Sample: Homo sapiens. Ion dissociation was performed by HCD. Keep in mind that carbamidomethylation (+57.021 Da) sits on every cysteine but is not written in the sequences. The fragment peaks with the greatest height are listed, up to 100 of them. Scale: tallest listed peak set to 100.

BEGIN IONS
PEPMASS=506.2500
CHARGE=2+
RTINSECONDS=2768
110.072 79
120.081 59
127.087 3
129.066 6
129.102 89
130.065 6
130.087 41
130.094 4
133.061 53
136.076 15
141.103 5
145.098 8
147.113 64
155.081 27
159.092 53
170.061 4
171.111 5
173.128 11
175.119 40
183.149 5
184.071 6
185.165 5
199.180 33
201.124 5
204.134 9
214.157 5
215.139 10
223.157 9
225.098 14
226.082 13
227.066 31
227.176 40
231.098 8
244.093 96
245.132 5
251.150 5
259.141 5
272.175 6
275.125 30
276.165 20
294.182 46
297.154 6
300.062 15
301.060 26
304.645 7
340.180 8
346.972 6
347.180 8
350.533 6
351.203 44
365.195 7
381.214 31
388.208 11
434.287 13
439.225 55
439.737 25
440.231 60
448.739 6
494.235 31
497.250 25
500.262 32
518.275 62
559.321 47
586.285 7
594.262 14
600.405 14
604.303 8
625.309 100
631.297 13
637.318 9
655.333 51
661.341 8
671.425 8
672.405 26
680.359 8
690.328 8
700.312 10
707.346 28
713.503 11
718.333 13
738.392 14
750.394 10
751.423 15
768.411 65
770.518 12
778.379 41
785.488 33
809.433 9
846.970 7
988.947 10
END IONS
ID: DQLHHSFK
ID confidence: 90%
Chemical formula: C45H66N14O13
Theoretical neutral mass: 1010.4934 Da
Backbone bonds with an ion: 7 of 7
Residues the ladder does not order: none
Peak identities:
y1: 147.113
y2: 294.182
y3: 381.214
y4: 518.275
y5: 655.333
y6: 768.411
y7++: 448.739
b2: 244.093
b4: 494.235
b5: 631.297
b6: 718.333
y1-H2O: 129.102
y1-NH3: 130.087
y4-H2O: 500.262
y5-H2O: 637.318
y7-H2O++: 439.737
y7-NH3++: 440.231
b2-H2O: 226.082
b2-NH3: 227.066
b6-H2O: 700.312
a6: 690.328
p-H2O++: 497.250
internal-LH-CO: 223.157
internal-HS: 225.098
internal-LH: 251.150
internal-HH: 275.125
internal-LHH: 388.208
immonium H: 110.072
immonium F: 120.081